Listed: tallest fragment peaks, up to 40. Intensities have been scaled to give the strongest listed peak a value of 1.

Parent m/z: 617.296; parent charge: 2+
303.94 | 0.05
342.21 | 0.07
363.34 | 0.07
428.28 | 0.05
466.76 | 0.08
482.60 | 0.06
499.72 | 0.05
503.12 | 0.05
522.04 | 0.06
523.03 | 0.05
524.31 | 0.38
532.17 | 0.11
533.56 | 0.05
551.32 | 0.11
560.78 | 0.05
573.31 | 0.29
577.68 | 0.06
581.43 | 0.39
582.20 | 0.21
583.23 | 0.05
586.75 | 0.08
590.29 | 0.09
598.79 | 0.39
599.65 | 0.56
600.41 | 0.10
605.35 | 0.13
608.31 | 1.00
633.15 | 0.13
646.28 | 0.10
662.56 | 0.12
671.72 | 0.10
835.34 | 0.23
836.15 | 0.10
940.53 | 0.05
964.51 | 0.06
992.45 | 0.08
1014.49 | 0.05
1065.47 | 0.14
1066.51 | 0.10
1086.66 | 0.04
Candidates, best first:
1) APTETEELSEK, probability 0.99
Modified residues: none; Chemical formula: C51H84N12O23; Monoisotopic mass: 1232.5772 Da; Intensity explained: 39%; Bonds covered: 5 of 10; Protein: Uncharacterized protein (KP509_34G055000, A0A8T2QK62); Location: 7736-7746; Taxon: Ceratopteris richardii; Measured neutral mass: 1232.577 Da; Stretches of unproven order: A1-P2, T5-E6, E7-L8, S9-K11
Fragment ions: y3 363.34, y9-H2O²⁺ 524.31, y9²⁺ 533.56, y5 605.35, prec-H2O²⁺ 608.31, y7 835.34, y7 iso1 836.15, b9-H2O 940.53, y8 964.51, y9 1065.47, y9 iso1 1066.51

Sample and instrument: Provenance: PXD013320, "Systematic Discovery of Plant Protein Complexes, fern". Organism(s): Ceratopteris richardii. Sample conditions: run type: fraction series; material: frond extract; extract: native extract, size exclusion chromatography. Proteins were cut into peptides with trypsin. For these measurements the instrument was Orbitrap Fusion. The fragment scans are low resolution (about ±0.5 m/z).